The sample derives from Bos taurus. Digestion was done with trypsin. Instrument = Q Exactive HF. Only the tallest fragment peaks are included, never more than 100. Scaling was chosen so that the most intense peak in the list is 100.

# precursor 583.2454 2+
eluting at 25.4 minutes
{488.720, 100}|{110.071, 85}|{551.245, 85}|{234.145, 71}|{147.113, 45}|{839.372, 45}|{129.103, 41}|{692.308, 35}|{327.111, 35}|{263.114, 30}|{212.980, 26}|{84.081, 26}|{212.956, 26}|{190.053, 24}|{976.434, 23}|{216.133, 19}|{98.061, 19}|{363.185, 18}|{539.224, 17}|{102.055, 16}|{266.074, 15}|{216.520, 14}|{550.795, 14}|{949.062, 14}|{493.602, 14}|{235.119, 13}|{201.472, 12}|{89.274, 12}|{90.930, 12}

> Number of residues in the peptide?
9 residues.

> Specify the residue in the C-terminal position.
Lysine (K).

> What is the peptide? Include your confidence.
1) (ac)-M(ox)HFEAEESK	confident, 99%

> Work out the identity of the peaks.
y8++ at 488.72; Imm-H at 110.07; precursor-CH4SO++ at 551.25; y2 at 234.15; y1 at 147.11; y7 at 839.37; y1-H2O at 129.10; y6 at 692.31; b2 at 327.11; b2-CH4SO at 263.11; Imm-K-NH3 at 84.08; b1 at 190.05; y8 at 976.43; y2-H2O at 216.13; y3 at 363.19; b4-CH4SO at 539.22; Imm-E at 102.06

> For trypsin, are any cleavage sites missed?
It has none.

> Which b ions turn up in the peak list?
b1 and b2.